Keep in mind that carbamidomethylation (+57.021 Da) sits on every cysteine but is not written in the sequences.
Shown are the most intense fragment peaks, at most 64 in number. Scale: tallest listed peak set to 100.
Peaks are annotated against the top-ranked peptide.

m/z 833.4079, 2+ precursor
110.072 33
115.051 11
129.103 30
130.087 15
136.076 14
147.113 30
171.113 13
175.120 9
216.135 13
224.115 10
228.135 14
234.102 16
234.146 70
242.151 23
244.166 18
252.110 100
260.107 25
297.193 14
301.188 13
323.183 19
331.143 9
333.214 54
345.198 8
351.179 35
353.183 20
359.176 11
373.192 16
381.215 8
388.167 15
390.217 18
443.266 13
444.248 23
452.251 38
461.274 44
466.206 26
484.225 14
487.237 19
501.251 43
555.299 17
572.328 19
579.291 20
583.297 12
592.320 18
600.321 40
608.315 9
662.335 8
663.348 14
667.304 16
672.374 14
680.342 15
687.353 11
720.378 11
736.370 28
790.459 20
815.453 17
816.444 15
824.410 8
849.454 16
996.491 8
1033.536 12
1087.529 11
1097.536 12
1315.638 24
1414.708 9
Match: unassigned
Observed mass: 1664.801 Da

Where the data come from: The sample was taken from Homo sapiens. Sample details: strain: Huh7; material: cells; extract: Flag immunoprecipitate, in-gel trypsin digest. Enzyme: trypsin. Fragmentation: HCD; instrument: Q Exactive HF-X.